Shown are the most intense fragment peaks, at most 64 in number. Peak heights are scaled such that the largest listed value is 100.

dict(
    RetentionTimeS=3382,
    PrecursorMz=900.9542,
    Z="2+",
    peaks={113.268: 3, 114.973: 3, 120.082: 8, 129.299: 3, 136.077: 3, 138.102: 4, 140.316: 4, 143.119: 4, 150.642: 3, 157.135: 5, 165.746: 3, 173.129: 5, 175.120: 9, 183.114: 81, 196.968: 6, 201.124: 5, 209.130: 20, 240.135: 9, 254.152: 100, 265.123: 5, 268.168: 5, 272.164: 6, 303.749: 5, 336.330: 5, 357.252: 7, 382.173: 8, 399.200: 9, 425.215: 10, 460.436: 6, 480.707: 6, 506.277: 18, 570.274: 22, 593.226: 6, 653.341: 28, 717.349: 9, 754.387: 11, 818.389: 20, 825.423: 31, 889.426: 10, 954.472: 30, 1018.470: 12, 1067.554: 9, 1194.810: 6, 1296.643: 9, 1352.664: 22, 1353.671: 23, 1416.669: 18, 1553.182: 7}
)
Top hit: VTALGGGNLEATFTFM(+15.99)R, 99%
Mods: oxidation on M16; Molecular formula: C79H125N21O25S; Mass error: +3.5 ppm; Matched intensity: 68%; Bonds covered: 9 of 16; From protein: Odorant-binding protein 2a (OBP2A, Q9NY56); Position in protein: 54-70; Protein's organism: Homo sapiens; Residues whose order the peaks leave open: V1-T2, G5-L9, T14-M16
Ions assigned:
immonium F: 120.082
a2: 173.129
y1: 175.120
b2-H2O: 183.114
b2: 201.124
b3-H2O: 254.152
b3: 272.164
y4-CH4SO: 506.277
y4: 570.274
b8-NH3: 653.341
y5: 717.349
y6: 818.389
y7: 889.426
y8-CH4SO: 954.472
y8: 1018.470
b12-NH3: 1067.554
y13-CH4SO: 1352.664
y13-CH4SO 13C: 1353.671
y13: 1416.669

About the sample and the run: The sample was prepared from Homo sapiens. Digest: trypsin. The peptide ions were fragmented by HCD.